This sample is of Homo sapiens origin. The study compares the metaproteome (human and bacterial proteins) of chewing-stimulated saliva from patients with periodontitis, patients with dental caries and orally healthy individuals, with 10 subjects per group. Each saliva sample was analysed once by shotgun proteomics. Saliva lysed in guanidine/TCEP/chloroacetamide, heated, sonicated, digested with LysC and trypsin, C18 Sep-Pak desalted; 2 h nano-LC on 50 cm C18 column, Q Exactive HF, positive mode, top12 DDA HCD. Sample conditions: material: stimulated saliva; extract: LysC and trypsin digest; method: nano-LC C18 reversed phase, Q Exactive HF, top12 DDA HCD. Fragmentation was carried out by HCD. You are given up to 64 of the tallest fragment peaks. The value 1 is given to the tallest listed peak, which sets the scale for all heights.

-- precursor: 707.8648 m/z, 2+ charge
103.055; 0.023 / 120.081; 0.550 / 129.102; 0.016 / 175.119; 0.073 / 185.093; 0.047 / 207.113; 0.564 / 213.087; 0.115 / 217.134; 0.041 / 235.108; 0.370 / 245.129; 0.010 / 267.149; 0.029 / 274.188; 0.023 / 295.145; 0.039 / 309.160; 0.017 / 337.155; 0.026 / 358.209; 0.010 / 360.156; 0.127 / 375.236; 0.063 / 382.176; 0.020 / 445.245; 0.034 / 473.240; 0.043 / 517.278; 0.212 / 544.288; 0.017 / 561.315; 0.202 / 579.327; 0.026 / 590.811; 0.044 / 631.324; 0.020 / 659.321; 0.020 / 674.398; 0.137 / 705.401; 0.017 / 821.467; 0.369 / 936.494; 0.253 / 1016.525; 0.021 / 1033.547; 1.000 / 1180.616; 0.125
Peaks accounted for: y8 (1033.55); a2 (207.11); immonium F (120.08); b2 (235.11); y6 (821.47); y7 (936.49); y8^2 (517.28); y4 (561.32); y5 (674.40); internal-FPD (360.16); y9 (1180.62); internal-PD (213.09); y1 (175.12); y3 (375.24); internal-PD-CO (185.09); y9^2 (590.81); internal-PDFI (473.24); internal-FP-CO (217.13); internal-FF (295.15); internal-FF-CO (267.15); y2 (274.19); y8-NH3 (1016.53); b3 (382.18); internal-PDFIW (659.32); y4-NH3 (544.29); internal-FP (245.13); y3-NH3 (358.21)
Proposed sequence: SFFPDFIWTVR (0.50); alternatively SFFPDFLWTVR (0.50)